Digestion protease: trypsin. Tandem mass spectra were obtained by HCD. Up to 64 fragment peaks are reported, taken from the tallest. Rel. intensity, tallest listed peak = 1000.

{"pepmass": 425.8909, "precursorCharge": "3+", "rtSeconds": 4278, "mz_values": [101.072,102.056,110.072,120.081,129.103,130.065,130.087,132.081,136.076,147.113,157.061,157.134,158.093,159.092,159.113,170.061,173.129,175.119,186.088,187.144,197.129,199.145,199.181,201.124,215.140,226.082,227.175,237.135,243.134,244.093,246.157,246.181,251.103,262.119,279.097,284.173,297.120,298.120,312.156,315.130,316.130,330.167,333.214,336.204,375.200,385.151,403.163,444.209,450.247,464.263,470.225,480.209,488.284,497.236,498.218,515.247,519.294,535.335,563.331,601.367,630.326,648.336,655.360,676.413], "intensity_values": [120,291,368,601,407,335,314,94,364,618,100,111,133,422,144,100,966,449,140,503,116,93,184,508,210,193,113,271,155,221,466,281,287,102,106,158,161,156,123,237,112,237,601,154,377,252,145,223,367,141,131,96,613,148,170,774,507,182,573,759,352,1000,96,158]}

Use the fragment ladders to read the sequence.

From precursor m/z 425.8909 and charge 3+, the neutral mass comes to 1274.651 Da.

y series read C-terminus first; origin at water plus a proton (19.018):
y1 147.113: +128.095 = K
y2 246.181: +99.068 = V
y3 333.214: +87.033 = S
y4 519.294: +186.080 = W
y5 648.336: +129.042 = E
From: last y ion; to: whole peptide (MH+); difference: 627.32 = a gap of unknown composition

b ions in order from the N-terminus, measured from a proton (1.007):
b2 201.124: +200.117 = perhaps L/I + S, or T + V (order unknown)
b3 330.167: +129.043 = E
b4 444.209: +114.042 = N
b5 515.247: +71.038 = A

From b 515.247, y 648.336 and the neutral mass: 113.08 = L/I

Result: <200.117>ENALEWSVK, incomplete where a mass is shown. Mass does not tell L from I, so L stands for either.

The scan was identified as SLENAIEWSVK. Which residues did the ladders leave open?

The gap of 200.117 is SL, calculated 200.116.
Calculated mass 1274.651 Da; observed 1274.651 Da.

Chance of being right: 0.99
Ions assigned: 102.06 imm E | 129.10 y1-H2O | 130.09 y1-NH3 | 147.11 y1 | 159.09 imm W | 173.13 a2 | 201.12 b2 | 246.18 y2 | 297.12 int(ENA-H2O) | 312.16 b3-H2O | 315.13 int(ENA) | 330.17 b3 | 333.21 y3 | 385.15 int(EWS-H2O) | 403.16 int(EWS) | 444.21 b4 | 497.24 b5-H2O | 498.22 b5-NH3 | 515.25 b5 | 519.29 y4 | 630.33 y5-H2O | 648.34 y5